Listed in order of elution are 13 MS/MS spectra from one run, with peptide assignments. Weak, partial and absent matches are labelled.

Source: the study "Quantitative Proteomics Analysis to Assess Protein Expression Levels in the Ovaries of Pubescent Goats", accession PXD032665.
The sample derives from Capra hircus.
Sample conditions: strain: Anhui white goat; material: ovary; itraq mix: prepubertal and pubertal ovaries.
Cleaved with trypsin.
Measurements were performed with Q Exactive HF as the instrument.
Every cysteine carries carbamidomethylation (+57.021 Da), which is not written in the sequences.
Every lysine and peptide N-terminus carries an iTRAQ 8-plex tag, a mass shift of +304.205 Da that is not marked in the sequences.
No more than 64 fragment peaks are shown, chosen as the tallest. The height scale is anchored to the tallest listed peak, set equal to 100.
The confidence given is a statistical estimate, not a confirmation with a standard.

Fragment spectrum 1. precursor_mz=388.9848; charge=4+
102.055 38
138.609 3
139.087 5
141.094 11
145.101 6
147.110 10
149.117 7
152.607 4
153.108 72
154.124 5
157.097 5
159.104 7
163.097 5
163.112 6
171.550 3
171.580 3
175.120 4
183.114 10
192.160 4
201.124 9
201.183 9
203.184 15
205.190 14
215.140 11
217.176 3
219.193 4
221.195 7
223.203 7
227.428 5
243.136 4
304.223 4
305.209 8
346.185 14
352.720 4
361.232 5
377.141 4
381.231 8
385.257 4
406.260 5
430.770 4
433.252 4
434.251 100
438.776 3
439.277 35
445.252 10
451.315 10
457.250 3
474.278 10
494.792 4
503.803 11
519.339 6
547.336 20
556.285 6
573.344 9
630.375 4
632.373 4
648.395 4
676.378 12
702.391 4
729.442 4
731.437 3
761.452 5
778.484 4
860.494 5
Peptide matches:
- EIEVGGGRK, 0.99
Mass error: -6.0 ppm
Backbone bonds with an ion: 6 of 8
Organism: Capra hircus
Measured neutral mass: 1551.910 Da
Peak annotations: 102.06 E immonium; 305.21 cleaved tag; 352.72 y4-NH3 2+; 361.23 y4 2+; 381.23 y5-NH3 2+; 406.26 a1; 434.25 b1; 439.28 y6 2+; 451.32 y1; 494.79 y7-H2O 2+; 503.80 y7 2+; 519.34 a2; 547.34 b2; 676.38 b3; 761.45 y5-NH3; 778.48 y5

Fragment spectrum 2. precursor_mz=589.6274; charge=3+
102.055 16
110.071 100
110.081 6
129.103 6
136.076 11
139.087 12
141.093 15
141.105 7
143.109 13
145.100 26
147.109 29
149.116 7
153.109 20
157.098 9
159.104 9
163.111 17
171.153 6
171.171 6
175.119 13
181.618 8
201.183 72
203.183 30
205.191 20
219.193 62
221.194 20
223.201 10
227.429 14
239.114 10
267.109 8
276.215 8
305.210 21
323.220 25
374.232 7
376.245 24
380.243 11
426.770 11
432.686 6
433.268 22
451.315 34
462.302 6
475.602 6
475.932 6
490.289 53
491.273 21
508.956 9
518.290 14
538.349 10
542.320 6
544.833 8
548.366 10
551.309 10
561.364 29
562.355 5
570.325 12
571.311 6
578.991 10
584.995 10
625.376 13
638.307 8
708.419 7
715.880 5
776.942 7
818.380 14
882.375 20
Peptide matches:
- ADM[Oxidation]EDLM[Oxidation]SSK, 0.90
Mass error: -4.7 ppm
Backbone bonds with an ion: 7 of 9
Measured neutral mass: 1765.860 Da
Peak annotations: 102.06 E immonium; 305.21 cleaved tag; 376.25 b1; 451.32 y1; 491.27 b2; 538.35 y2; 625.38 y3; 638.31 b3; 818.38 b5-CH4SO; 882.38 b5

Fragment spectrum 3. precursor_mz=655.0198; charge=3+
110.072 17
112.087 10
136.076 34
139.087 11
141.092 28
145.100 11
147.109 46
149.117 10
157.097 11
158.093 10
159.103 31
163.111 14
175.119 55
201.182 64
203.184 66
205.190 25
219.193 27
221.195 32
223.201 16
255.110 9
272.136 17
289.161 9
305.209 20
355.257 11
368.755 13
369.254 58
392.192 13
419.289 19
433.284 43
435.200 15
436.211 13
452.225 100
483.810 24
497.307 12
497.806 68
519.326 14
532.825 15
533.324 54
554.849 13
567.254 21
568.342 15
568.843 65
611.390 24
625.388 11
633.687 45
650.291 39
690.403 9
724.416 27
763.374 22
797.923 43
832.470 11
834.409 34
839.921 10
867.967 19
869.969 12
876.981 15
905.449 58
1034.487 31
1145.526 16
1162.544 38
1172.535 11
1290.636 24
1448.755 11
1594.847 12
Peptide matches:
- KQEAAIM[Oxidation]DYNR, 0.99
Mass error: -4.0 ppm
Backbone bonds with an ion: 10 of 10
Measured neutral mass: 1962.038 Da
Peak annotations: 112.09 R-NH3 immonium; 136.08 Y immonium; 158.09 y1-NH3; 175.12 y1; 272.14 y2-NH3; 289.16 y2; 305.21 cleaved tag; 369.25 b1 2+; 433.28 b2 2+; 435.20 y3-NH3; 452.23 y3; 497.81 b3 2+; 533.32 b4 2+; 567.25 y4; 568.84 b5 2+; 625.39 b6 2+; 633.69 parent-CH4SO 3+; 690.40 b7-NH3 2+; 763.37 y6-CH4SO; 834.41 y7-CH4SO; 905.45 y8-CH4SO; 1034.49 y9-CH4SO; 1162.54 y10-CH4SO

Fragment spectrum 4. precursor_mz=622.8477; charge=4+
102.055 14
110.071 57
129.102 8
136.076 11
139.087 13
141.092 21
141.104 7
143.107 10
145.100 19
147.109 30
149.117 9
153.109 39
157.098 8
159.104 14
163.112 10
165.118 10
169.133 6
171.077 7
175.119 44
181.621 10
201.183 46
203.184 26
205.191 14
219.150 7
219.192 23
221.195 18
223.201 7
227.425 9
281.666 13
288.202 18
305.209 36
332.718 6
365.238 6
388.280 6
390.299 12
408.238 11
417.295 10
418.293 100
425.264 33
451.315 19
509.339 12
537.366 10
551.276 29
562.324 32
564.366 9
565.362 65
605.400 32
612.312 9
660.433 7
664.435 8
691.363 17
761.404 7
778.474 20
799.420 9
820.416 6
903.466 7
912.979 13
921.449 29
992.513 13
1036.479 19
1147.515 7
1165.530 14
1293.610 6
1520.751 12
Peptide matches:
- LFVGGIKEDTEEHHLR, 0.50
- IFVGGIKEDTEEHHLR, 0.50
Measured neutral mass: 2487.362 Da
Peak annotations, assuming the first: 102.06 E immonium; 110.07 H immonium; 129.10 int(VG-CO); 157.10 int(VG); 175.12 y1; 281.67 y4 2+; 288.20 y2; 390.30 a1; 408.24 y3-NH3; 418.29 b1; 425.26 y3; 537.37 a2; 562.32 y4; 565.36 b2; 660.43 int(GGIK); 664.44 b3; 691.36 y5; 778.47 b5; 799.42 y10 2+; 820.42 y6; 912.98 y13 2+; 921.45 y7; 1036.48 y8; 1147.52 y9-H2O; 1165.53 y9

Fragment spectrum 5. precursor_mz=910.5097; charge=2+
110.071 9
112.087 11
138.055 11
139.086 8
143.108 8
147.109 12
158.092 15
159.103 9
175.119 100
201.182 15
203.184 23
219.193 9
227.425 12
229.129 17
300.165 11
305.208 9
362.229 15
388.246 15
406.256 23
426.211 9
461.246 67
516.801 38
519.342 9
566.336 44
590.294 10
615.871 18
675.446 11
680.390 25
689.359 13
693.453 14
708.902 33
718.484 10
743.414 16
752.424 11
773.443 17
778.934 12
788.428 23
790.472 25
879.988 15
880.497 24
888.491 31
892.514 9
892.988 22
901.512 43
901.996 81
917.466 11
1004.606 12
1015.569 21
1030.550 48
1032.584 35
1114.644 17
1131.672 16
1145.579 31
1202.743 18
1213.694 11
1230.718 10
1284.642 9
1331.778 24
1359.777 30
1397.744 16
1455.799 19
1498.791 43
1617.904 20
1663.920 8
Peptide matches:
- TIRDLEVVEGSAAR, 0.99
Mass error: -3.2 ppm
Backbone bonds with an ion: 12 of 13
Measured neutral mass: 1819.005 Da
Peak annotations: 112.09 R-NH3 immonium; 158.09 y1-NH3; 175.12 y1; 229.13 y2-NH3; 300.17 y3-NH3; 406.26 b1; 461.25 y5; 519.34 b2; 566.34 b7 2+; 590.29 y6; 615.87 b8 2+; 675.45 b3; 680.39 b9 2+; 689.36 y7; 708.90 b10 2+; 743.41 b11-H2O 2+; 752.42 b11 2+; 773.44 b4-NH3; 778.93 b12-H2O 2+; 788.43 y8; 790.47 b4; 901.51 parent-H2O 2+; 902.00 parent-NH3 2+; 917.47 y9; 1004.61 a6; 1015.57 b6-NH3; 1030.55 y10; 1032.58 b6; 1114.64 b7-NH3; 1131.67 b7; 1145.58 y11; 1213.69 b8-NH3; 1284.64 y12-NH3; 1331.78 a9; 1359.78 b9; 1397.74 y13-NH3

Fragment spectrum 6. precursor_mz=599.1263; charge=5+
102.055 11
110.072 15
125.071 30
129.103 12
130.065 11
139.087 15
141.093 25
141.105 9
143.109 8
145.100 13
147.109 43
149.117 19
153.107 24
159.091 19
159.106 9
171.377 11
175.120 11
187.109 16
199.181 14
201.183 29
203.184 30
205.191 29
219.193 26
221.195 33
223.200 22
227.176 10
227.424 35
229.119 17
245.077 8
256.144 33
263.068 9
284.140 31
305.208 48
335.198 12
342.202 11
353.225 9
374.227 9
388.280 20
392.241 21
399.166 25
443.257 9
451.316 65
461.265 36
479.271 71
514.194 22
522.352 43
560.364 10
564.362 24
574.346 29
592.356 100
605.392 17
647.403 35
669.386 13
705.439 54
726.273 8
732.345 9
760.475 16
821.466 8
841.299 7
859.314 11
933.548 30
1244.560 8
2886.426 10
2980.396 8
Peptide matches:
- SSILLDVKPWDDETDM[Oxidation]AK, 0.99
Mass error: -2.9 ppm
Backbone bonds with an ion: 9 of 17
Measured neutral mass: 2990.595 Da
Peak annotations: 102.06 E immonium; 159.09 W immonium; 305.21 cleaved tag; 335.20 y3 2+; 342.20 int(LLD); 392.24 b1; 399.17 int(PWD); 451.32 y1; 461.27 b2-H2O; 479.27 b2; 522.35 y2; 564.36 a3; 574.35 b3-H2O; 592.36 b3; 605.39 y3-CH4SO; 669.39 y3; 705.44 b4; 821.47 y5-CH4SO; 933.55 b6; 1244.56 y8

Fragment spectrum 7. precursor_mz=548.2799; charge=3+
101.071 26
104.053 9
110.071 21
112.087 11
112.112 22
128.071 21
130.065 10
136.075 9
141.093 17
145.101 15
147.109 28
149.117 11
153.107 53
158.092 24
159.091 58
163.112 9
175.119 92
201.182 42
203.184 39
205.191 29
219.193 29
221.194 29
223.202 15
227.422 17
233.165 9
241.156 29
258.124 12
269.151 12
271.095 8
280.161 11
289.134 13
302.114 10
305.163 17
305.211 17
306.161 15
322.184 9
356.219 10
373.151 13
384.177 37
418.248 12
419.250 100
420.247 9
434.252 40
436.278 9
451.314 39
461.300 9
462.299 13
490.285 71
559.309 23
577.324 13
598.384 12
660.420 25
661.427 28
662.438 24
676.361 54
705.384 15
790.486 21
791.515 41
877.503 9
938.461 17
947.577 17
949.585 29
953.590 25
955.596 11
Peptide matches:
- NASQFDWALMR, 0.99
Mass error: -3.7 ppm
Backbone bonds with an ion: 7 of 10
Measured neutral mass: 1641.818 Da
Peak annotations: 101.07 Q immonium; 104.05 M immonium; 112.09 R-NH3 immonium; 158.09 y1-NH3; 159.09 W immonium; 175.12 y1; 289.13 y2-NH3; 305.21 cleaved tag; 306.16 y2; 373.15 int(DWA); 419.25 b1; 462.30 a2; 490.29 b2; 559.31 b3-H2O; 577.32 b3; 676.36 y5; 705.38 b4; 938.46 y7

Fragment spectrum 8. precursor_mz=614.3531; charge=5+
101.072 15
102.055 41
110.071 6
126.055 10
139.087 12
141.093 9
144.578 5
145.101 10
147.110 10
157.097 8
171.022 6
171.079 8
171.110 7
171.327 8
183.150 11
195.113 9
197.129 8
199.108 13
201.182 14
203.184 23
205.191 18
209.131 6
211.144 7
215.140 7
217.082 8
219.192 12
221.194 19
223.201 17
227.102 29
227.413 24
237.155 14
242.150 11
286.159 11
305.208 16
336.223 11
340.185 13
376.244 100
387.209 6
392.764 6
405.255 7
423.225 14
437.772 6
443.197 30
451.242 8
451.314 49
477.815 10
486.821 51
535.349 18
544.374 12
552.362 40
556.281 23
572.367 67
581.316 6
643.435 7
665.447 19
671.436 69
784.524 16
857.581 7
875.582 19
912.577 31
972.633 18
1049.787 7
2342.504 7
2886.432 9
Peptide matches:
- APVVLQPELTASEEETPPPLLTK, 0.99
Mass error: -0.7 ppm
Backbone bonds with an ion: 11 of 22
Organism: Capra hircus
Measured neutral mass: 3066.729 Da
Peak annotations: 101.07 Q immonium; 102.06 E immonium; 171.11 int(TP-CO); 183.15 int(PL-CO); 195.11 int(PP); 197.13 int(PV); 199.11 int(TP); 211.14 int(PL); 215.14 int(LT); 217.08 int(SE); 227.10 int(PE); 242.15 int(LQ); 340.19 int(PEL); 376.24 b1; 451.31 y1; 477.82 y6-H2O 2+; 486.82 y6 2+; 535.35 y7 2+; 544.37 a3; 552.36 y2; 572.37 b3; 665.45 y3; 671.44 b4; 784.52 b5; 875.58 y5; 912.58 b6; 972.63 y6

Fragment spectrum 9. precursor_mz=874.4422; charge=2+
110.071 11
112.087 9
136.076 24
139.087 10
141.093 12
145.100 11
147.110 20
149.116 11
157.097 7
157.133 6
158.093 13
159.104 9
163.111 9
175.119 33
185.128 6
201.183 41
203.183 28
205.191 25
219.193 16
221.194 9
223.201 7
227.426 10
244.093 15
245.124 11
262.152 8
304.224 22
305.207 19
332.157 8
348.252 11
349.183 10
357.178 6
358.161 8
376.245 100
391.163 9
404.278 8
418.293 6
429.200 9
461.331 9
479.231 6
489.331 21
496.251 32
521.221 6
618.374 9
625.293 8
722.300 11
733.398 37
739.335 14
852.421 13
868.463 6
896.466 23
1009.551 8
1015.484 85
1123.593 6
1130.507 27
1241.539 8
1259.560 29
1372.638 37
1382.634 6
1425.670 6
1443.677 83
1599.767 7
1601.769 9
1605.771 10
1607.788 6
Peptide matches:
- AIEDYINEFSSR, 0.99
Mass error: -1.9 ppm
Backbone bonds with an ion: 11 of 11
Measured neutral mass: 1746.870 Da
Peak annotations: 112.09 R-NH3 immonium; 136.08 Y immonium; 158.09 y1-NH3; 175.12 y1; 244.09 int(NE); 245.12 y2-NH3; 262.15 y2; 332.16 y3-NH3; 348.25 a1; 349.18 y3; 357.18 int(INE); 358.16 int(IED); 376.25 b1; 391.16 int(NEF); 489.33 b2; 496.25 y4; 521.22 int(IEDY); 618.37 b3; 625.29 y5; 733.40 b4; 739.34 y6; 852.42 y7; 896.47 b5; 1009.55 b6; 1015.48 y8; 1123.59 b7; 1130.51 y9; 1241.54 y10-H2O; 1259.56 y10; 1372.64 y11

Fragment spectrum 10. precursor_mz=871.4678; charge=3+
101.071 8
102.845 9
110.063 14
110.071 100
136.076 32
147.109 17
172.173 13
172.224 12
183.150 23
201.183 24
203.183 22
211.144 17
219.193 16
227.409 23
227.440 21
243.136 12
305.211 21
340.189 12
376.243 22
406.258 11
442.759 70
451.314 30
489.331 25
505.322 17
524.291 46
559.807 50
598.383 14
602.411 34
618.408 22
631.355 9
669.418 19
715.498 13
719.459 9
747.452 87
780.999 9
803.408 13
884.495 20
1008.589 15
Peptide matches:
- TVLEHYALEEDPLEAFK, 0.99
Mass error: -6.9 ppm
Backbone bonds with an ion: 11 of 16
Measured neutral mass: 2611.382 Da
Peak annotations: 110.07 H immonium; 136.08 Y immonium; 183.15 int(PL-CO); 211.14 int(PL); 305.21 cleaved tag; 406.26 b1; 442.76 b5 2+; 451.31 y1; 505.32 b2; 524.29 b6 2+; 559.81 b7 2+; 598.38 y2; 618.41 b3; 669.42 y3; 719.46 a4; 747.45 b4; 1008.59 y6

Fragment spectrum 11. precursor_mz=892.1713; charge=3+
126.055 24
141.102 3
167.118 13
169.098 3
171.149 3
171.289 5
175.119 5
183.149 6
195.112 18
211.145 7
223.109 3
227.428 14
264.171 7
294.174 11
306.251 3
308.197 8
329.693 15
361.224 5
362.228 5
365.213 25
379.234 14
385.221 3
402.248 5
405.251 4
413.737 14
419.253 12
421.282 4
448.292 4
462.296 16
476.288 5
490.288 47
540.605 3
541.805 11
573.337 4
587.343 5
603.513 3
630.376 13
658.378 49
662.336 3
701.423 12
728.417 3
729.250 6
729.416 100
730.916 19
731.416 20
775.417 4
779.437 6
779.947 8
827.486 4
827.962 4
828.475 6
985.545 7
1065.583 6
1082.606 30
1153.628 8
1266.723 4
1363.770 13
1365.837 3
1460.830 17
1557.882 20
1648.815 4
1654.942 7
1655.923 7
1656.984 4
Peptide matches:
- GGAPAAPPPPPPPLAPPLIMENLR, 0.99
Mass error: -2.3 ppm
Backbone bonds with an ion: 18 of 23
Organism: Capra hircus
Measured neutral mass: 2673.492 Da
Peak annotations: 141.10 int(AP-CO); 167.12 int(PP-CO); 169.10 int(AP); 175.12 y1; 183.15 int(PL-CO); 195.11 int(PP); 211.15 int(PL); 308.20 int(PPL); 362.23 b1; 379.23 int(PPLA); 385.22 y3-NH3; 402.25 y3; 405.25 int(PPPL); 419.25 b2; 421.28 int(PPLI); 462.30 a3; 476.29 int(PPPLA); 490.29 b3; 541.81 y9 2+; 573.34 int(PPPPLA); 587.34 b4; 658.38 b5; 662.34 y5; 701.42 a6; 729.42 b6; 730.92 y13 2+; 731.42 y13 2+ 13C; 775.42 y6; 779.44 y14 2+; 827.96 y15 2+; 985.55 y8; 1065.58 y9-NH3; 1082.61 y9; 1153.63 y10; 1266.72 y11; 1363.77 y12; 1460.83 y13; 1557.88 y14; 1654.94 y15

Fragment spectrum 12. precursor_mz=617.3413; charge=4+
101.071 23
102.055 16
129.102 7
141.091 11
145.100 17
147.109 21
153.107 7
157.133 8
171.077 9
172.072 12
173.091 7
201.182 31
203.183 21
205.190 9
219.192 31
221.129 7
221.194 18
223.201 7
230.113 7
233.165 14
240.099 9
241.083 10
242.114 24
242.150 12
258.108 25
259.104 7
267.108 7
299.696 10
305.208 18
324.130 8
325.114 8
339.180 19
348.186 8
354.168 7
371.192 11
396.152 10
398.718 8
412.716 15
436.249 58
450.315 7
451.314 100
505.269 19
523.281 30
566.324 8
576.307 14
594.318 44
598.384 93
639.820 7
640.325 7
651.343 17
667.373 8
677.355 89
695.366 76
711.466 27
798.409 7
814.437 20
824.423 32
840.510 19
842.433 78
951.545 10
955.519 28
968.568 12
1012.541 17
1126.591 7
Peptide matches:
- MSATFIGNSTAIQELFK, 0.99
Mass error: -3.6 ppm
Backbone bonds with an ion: 13 of 16
Measured neutral mass: 2465.336 Da
Peak annotations: 101.07 Q immonium; 102.06 E immonium; 172.07 int(GN); 173.09 int(AT); 230.11 int(QE-CO); 240.10 int(QE-H2O); 242.15 int(IQ); 258.11 int(QE); 259.10 int(GNS); 299.70 y2 2+; 371.19 int(IQE); 436.25 b1; 451.31 y1; 505.27 b2-H2O; 523.28 b2; 566.32 a3; 576.31 b3-H2O; 594.32 b3; 598.38 y2; 667.37 a4; 677.36 b4-H2O; 695.37 b4; 711.47 y3; 814.44 a5; 824.42 b5-H2O; 840.51 y4; 842.43 b5; 951.55 y5-NH3; 955.52 b6; 968.57 y5; 1012.54 b7; 1126.59 b8

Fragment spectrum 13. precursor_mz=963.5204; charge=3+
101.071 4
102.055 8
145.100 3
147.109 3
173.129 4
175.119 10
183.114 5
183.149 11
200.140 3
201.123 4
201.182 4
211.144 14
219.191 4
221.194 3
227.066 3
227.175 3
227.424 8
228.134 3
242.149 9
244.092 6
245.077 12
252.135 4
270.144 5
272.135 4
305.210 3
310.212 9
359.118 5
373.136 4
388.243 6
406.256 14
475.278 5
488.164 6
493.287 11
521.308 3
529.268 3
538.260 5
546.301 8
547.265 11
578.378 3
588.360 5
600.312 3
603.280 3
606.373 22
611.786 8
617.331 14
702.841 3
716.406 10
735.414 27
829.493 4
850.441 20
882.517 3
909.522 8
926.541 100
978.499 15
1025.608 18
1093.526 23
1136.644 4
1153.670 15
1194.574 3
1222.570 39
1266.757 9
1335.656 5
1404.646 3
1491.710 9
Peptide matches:
- TSIEDQDELSSLLQVPLVAGTVNR, 0.99
Mass error: -1.8 ppm
Backbone bonds with an ion: 18 of 23
Organism: Capra hircus
Measured neutral mass: 2887.539 Da
Peak annotations: 101.07 Q immonium; 102.06 E immonium; 173.13 int(SI-CO); 175.12 y1; 183.11 int(SI-H2O); 183.15 int(PL-CO); 200.14 int(QV-CO); 201.12 int(SI); 211.14 int(PL); 227.07 int(ED-H2O); 227.18 int(LL); 228.13 int(QV); 242.15 int(LQ); 244.09 int(DQ); 245.08 int(ED); 272.14 y2-NH3; 305.21 cleaved tag; 310.21 int(VPL); 359.12 int(DQD); 373.14 int(EDQ); 406.26 b1; 475.28 b2-H2O; 488.16 int(EDQD); 493.29 b2; 529.27 y5-NH3; 546.30 y5; 578.38 a3; 588.36 b3-H2O; 600.31 y6-NH3; 606.37 b3; 617.33 y6; 716.41 y7; 735.41 b4; 829.49 y8; 850.44 b5; 909.52 y9-NH3; 926.54 y9; 978.50 b6; 1025.61 y10; 1093.53 b7; 1136.64 y11-NH3; 1153.67 y11; 1194.57 a8; 1222.57 b8; 1266.76 y12; 1335.66 b9; 1491.71 b11-H2O